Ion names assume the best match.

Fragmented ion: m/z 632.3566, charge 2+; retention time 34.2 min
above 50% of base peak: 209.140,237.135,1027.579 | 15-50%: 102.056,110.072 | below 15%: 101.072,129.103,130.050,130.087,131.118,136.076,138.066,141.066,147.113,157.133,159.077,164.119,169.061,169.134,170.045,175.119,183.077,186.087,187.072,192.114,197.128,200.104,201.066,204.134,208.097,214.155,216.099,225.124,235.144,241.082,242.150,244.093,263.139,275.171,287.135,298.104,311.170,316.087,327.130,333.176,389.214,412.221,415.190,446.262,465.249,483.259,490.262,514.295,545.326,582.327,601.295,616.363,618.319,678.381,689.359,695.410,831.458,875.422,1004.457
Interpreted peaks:
m/z 147.113: y1
m/z 333.176: y3
m/z 446.262: y4
m/z 545.326: y5
m/z 616.363: y6
m/z 831.458: y8
m/z 1027.579: y10
m/z 514.295: y10++
m/z 237.135: b2
m/z 129.103: y1-H2O
m/z 130.087: y1-NH3
m/z 209.140: a2
m/z 159.077: GE-CO internal
m/z 169.061: GE-H2O internal
m/z 169.134: VP-CO internal
m/z 187.072: GE internal
m/z 197.128: VP internal
m/z 216.099: NT internal
m/z 287.135: NTA internal
m/z 311.170: PVN internal
m/z 412.221: PVNT internal
m/z 483.259: PVNTA internal
m/z 582.327: PVNTAV internal
m/z 102.056: immonium E
m/z 110.072: immonium H
Peptide call: HVPVNTAVLGEK
Conf.: 99%
Modifications: none
Formula: C56H94N16O17
Intensity explained: 66%
Backbone bonds with an ion: 7 of 11
Precursor neutral mass: 1262.699 Da

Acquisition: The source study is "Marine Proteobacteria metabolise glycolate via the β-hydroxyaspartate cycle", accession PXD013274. Sample origin: Paracoccus denitrificans PD1222. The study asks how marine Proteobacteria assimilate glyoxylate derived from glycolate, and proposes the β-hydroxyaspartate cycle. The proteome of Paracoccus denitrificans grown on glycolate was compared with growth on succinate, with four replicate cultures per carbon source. Experimental condition: strain: PD1222; material: cells; time: mid-exponential phase; extract: SDS lysate, tryptic peptides (SP3). The sample was digested using trypsin. Analysis was carried out on Q Exactive.